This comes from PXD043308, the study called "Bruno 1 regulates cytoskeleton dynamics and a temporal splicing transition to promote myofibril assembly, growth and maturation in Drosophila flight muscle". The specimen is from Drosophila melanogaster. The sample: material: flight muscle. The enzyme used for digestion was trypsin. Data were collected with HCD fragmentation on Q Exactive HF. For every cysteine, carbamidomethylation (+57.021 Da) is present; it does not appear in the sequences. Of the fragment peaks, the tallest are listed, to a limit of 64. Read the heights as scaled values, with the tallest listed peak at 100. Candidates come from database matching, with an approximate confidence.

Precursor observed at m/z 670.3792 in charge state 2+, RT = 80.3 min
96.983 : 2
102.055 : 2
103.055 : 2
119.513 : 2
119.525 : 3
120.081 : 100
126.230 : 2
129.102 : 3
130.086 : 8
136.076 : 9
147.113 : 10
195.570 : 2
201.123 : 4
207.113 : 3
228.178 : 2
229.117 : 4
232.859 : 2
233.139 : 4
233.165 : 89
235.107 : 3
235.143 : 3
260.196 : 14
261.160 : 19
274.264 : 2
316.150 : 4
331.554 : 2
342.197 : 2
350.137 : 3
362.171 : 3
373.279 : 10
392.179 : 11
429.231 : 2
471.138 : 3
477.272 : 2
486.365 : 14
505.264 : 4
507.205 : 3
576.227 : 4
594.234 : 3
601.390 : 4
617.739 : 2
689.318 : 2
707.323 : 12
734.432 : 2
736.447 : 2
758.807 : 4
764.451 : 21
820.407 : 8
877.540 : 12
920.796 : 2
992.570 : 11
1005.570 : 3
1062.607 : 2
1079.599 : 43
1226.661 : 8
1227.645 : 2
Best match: LFSDIYDLLLK [firm, 99%]
Modifications: none
Calculated mass: 1338.7435 Da
Precursor error: +0.3 ppm
Cleavages seen: 10 of 10
Observed mass: 1338.744 Da
Order not fixed by the main ion series: none
Peak identities:
120.081  imm. F
129.102  y1-H2O
130.086  y1-NH3
136.076  imm. Y
147.113  y1
201.123  DI-CO internal
207.113  FS-CO internal
229.117  DI internal
233.165  a2
235.107  FS internal
260.196  y2
261.160  b2
316.150  SDI internal
350.137  FSD internal
373.279  y3
392.179  DIY internal
486.365  y4
505.264  IYDL internal
507.205  DIYD internal
601.390  y5
764.451  y6
877.540  y7
992.570  y8
1079.599  y9
1226.661  y10